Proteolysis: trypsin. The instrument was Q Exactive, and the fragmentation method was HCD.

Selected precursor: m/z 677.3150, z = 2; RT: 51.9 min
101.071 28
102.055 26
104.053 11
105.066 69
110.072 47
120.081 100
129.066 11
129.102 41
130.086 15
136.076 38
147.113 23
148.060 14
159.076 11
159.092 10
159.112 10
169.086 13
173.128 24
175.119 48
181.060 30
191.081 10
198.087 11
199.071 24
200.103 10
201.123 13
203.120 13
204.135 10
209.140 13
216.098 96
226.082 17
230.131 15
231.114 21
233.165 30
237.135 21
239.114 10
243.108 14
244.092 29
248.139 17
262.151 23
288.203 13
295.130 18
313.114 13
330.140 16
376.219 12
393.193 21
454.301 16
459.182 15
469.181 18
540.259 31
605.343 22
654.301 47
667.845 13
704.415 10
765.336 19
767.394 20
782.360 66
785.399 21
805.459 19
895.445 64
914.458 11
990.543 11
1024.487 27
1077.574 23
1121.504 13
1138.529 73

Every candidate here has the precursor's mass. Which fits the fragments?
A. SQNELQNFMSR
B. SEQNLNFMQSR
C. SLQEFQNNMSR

A
How many b and y ions does each candidate match? 12 for A, 5 for B and 4 for C.

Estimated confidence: 0.99
Annotation:
F immonium	120.08
b2	216.10
y9	1138.53
y6	782.36
y7	895.45
y1	175.12
y5	654.30
y4	540.26
NE internal	244.09
Q immonium	101.07
y8	1024.49
E immonium	102.06
b2-NH3	199.07
y2	262.15
y3	393.19
y6-NH3	765.34
NE-H2O internal	226.08
b3	330.14
b4	459.18
QN internal	243.11
y9-NH3	1121.50
b3-NH3	313.11
b2-H2O	198.09
M immonium	104.05